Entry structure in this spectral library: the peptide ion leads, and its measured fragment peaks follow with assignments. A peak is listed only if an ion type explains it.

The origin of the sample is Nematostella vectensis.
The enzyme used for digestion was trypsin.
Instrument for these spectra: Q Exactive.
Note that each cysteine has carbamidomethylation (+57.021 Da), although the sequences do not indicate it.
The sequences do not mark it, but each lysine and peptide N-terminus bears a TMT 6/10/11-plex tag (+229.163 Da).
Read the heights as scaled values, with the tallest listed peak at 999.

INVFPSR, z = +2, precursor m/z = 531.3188
[112.087,179] <Imm-R-NH3>
[120.081,644] <Imm-F>
[158.092,147] <y1-NH3>
[175.118,968] <y1>
[185.091,117] <int(PS)>
[214.118,69] <int(NV)>
[230.169,999] <cleaved tag>
[245.123,128] <y2-NH3>
[315.258,256] <a1>
[342.176,522] <y3-NH3>
[343.253,298] <b1>
[359.202,192] <y3>
[457.295,497] <b2>
[489.244,102] <y4-NH3>
[506.270,145] <y4>
[528.368,309] <a3>
[556.363,805] <b3>
[605.338,89] <y5>
[675.437,162] <a4>
[702.354,78] <y6-NH3>
[703.431,620] <b4>
[719.380,421] <y6>
Confidence: very strong

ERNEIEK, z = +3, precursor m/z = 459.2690
[102.055,351] <Imm-E>
[230.169,999] <cleaved tag>
[315.181,130] <b3^2+>
[359.212,97] <b1>
[376.274,577] <y1>
[487.306,228] <y2-H2O>
[498.285,105] <b2-NH3>
[505.317,909] <y2>
[515.312,363] <b2>
[601.360,123] <a3>
[612.329,279] <b3-NH3>
[618.400,295] <y3>
[730.403,353] <a4>
[741.370,361] <b4-NH3>
[758.397,505] <b4>
[972.529,85] <a6>
[1000.519,171] <b6>
Confidence: very strong

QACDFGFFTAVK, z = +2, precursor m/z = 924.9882
[120.081,184] <Imm-F>
[230.170,999] <cleaved tag>
[330.233,186] <a1>
[358.228,441] <b1>
[376.275,683] <y1>
[401.270,56] <a2>
[429.265,193] <b2>
[475.343,222] <y2>
[546.380,189] <y3>
[589.295,77] <b3>
[647.427,212] <y4>
[704.321,563] <b4>
[794.499,147] <y5>
[851.389,127] <b5>
[908.411,228] <b6>
[941.563,59] <y6>
[998.585,132] <y7>
[1027.485,100] <a7>
[1055.479,230] <b7>
[1145.653,185] <y8>
[1202.548,127] <b8>
[1260.679,78] <y9>
[1285.583,52] <b9-H2O>
[1303.596,101] <b9>
[1356.618,52] <b10-H2O>
[1374.630,112] <b10>
[1420.710,77] <y10>
[1473.699,127] <b11>
[1491.740,115] <y11>
Confidence: very strong